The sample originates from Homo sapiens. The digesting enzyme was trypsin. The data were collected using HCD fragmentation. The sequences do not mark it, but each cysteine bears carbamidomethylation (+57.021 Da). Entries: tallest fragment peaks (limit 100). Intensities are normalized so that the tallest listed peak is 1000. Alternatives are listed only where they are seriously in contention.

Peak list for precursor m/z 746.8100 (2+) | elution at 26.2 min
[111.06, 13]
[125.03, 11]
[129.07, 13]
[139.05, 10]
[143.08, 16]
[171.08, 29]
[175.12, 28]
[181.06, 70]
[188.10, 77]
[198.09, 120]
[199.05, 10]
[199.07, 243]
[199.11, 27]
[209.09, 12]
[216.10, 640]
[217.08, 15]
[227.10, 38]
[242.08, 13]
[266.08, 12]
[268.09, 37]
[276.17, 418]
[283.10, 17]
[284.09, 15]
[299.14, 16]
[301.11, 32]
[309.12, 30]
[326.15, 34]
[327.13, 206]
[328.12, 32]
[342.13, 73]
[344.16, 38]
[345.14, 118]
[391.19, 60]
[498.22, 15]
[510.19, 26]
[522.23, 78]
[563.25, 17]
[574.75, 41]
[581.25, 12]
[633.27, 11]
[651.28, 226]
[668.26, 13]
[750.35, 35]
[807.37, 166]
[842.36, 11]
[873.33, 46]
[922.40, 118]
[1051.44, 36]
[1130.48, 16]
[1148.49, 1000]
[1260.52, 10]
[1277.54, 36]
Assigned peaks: 175.12 is y1 | 276.17 is y2 | 391.19 is y3 | 522.23 is y4 | 651.28 is y5 | 750.35 is y6 | 807.37 is y7 | 922.40 is y8 | 1051.44 is y9 | 1148.49 is y10 | 574.75 is y10++ | 1277.54 is y11 | 216.10 is b2 | 345.14 is b3 | 842.36 is b8 | 633.27 is y5-H2O | 1130.48 is y10-H2O | 198.09 is b2-H2O | 199.07 is b2-NH3 | 327.13 is b3-H2O | 328.12 is b3-NH3 | 668.26 is b6-H2O | 188.10 is a2 | 199.11 is internal Q[Deamidated]P-CO | 217.08 is internal DT | 227.10 is internal Q[Deamidated]P | 342.13 is internal PED | 498.22 is internal PEDGV
Assignment: NTQ[Deamidated]PEDGVEMDTR
Certainty: 90%
Formula: C58H93N17O27S
Matched intensity: 88%
Cleavages seen: 11 of 12
Species: Homo sapiens
Neutral mass: 1491.605 Da